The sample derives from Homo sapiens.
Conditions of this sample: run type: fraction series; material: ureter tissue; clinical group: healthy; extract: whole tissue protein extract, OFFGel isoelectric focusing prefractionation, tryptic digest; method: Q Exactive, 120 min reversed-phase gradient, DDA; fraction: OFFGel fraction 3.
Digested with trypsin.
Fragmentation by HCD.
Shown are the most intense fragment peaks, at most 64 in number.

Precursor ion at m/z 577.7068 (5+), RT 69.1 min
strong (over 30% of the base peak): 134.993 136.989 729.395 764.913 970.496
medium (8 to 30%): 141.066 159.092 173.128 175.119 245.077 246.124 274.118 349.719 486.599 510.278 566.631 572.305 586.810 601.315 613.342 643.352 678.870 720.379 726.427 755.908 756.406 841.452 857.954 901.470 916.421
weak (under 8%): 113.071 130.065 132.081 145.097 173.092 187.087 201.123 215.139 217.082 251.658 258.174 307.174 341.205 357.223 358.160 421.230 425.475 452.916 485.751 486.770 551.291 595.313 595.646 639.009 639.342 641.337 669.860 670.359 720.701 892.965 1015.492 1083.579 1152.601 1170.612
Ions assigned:
175.12  y1
258.17  y4(2+)
486.77  y8(2+)
551.29  y9(2+)
586.81  y10(2+)
643.35  y11(2+)
678.87  y12(2+)
452.92  y12(3+)
729.40  y13(2+)
486.60  y13(3+)
764.91  y14(2+)
510.28  y14(3+)
857.95  y15(2+)
572.31  y15(3+)
901.47  y16(2+)
601.32  y16(3+)
639.01  y17(3+)
201.12  b2
357.22  b3
613.34  b5
307.17  b5(2+)
726.43  b6
841.45  b7
421.23  b7(2+)
970.50  b8
485.75  b8(2+)
1083.58  b9
1170.61  b10
669.86  y12-H2O(2+)
670.36  y12-NH3(2+)
755.91  y14-H2O(2+)
756.41  y14-NH3(2+)
1152.60  b10-H2O
173.13  a2
145.10  internal AT-CO
173.09  internal AT
217.08  internal DE-CO
245.08  internal DE
246.12  internal SW-CO
274.12  internal SW
358.16  internal LDE
159.09  immonium W
639.34  y17(3+)+i
Putative IDs:
  SLRQQLDELSWATALAEGERDALRR - very strong
Mods: none
Molecular formula: C122H202N40O41
Calculated mass: 2883.4951 Da
Matched intensity: 67%
Cleavages seen: 17 of 24
From protein: Synemin (SYNM, O15061)
Location: 66-90
Species: Homo sapiens